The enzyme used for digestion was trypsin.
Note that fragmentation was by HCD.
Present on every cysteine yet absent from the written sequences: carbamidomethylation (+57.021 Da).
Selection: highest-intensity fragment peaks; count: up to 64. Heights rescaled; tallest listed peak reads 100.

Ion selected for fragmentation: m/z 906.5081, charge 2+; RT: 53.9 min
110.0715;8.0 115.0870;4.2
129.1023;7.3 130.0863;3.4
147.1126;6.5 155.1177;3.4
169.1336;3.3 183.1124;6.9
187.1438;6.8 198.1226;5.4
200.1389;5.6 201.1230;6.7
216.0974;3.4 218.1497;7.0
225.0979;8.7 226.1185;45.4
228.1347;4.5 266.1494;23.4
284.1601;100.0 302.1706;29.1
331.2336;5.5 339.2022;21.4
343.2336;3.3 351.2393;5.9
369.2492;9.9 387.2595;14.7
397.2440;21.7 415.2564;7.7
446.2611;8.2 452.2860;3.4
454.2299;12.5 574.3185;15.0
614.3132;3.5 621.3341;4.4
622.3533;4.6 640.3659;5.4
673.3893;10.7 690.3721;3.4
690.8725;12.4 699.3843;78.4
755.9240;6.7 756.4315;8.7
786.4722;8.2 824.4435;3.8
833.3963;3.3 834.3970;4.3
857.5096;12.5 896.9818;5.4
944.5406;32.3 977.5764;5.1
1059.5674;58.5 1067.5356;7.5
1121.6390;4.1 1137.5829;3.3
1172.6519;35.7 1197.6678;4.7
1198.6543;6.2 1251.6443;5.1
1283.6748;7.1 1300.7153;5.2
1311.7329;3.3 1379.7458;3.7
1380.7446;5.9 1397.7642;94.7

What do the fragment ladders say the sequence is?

A precursor at m/z 906.5081 with charge 2+ means a neutral mass of 1811.002 Da.

Reading the y ions from the C-terminus, with water plus a proton (19.018) as the start:
y1 147.1126: +128.0948 = K
y2 218.1497: +71.0371 = A
y3 331.2336: +113.0839 = L/I
y4 446.2611: +115.0275 = D
y5 574.3185: +128.0574 = Q
y6 673.3893: +99.0708 = V
y7 786.4722: +113.0829 = L/I
y8 857.5096: +71.0374 = A
y9 944.5406: +87.0310 = S
y10 1059.5674: +115.0268 = maybe D
y11 1172.6519: +113.0845 = L/I
y12 1300.7153: +128.0634 = Q
y13 1397.7642: +97.0489 = P
The gap from the last y ion to the whole peptide (MH+) is 414.24, which corresponds to a gap, left open

We read the b series from the N-terminus, starting from a proton (1.007):
b2 201.1230: +200.1157 = maybe L/I + S, or T + V; order not shown
b3 302.1706: +101.0476 = T
b4 415.2564: +113.0858 = L/I
b6 640.3659: +225.1095 = maybe P + Q; order not shown

Putting the steps together: [200.1157]TLPQL[115.0268]SALVQDLAK. This is not a full sequence. Mass does not tell L from I, so L stands for either.

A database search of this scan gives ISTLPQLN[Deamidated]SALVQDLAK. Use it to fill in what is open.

The gap of 200.1157 is IS, calculated 200.116.
The gap of 115.0268 is N[Deamidated], calculated 115.027.
Whole peptide: calculated 1811.004 Da, measured 1811.002.

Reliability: 99%
Fragment annotation: 147.1126 (y1+), 218.1497 (y2+), 331.2336 (y3+), 446.2611 (y4+), 574.3185 (y5+), 673.3893 (y6+), 786.4722 (y7+), 857.5096 (y8+), 944.5406 (y9+), 1059.5674 (y10+), 1172.6519 (y11+), 1300.7153 (y12+), 1397.7642 (y13+), 699.3843 (y13++), 755.9240 (y14++), 201.1230 (b2+), 302.1706 (b3+), 415.2564 (b4+), 640.3659 (b6+), 129.1023 (y1-H2O+), 130.0863 (y1-NH3+), 200.1389 (y2-H2O+), 1283.6748 (y12-NH3+), 1379.7458 (y13-H2O+), 1380.7446 (y13-NH3+), 690.8725 (y13-NH3++), 183.1124 (b2-H2O+), 284.1601 (b3-H2O+), 397.2440 (b4-H2O+), 622.3533 (b6-H2O+), 387.2595 (a4+), 198.1226 (internal-PQ-CO), 226.1185 (internal-PQ), 228.1347 (internal-VQ), 339.2022 (internal-LPQ), 452.2860 (internal-LPQL), 454.2299 (internal-PQLN[Deamidated]), 756.4315 (y14++ iso1)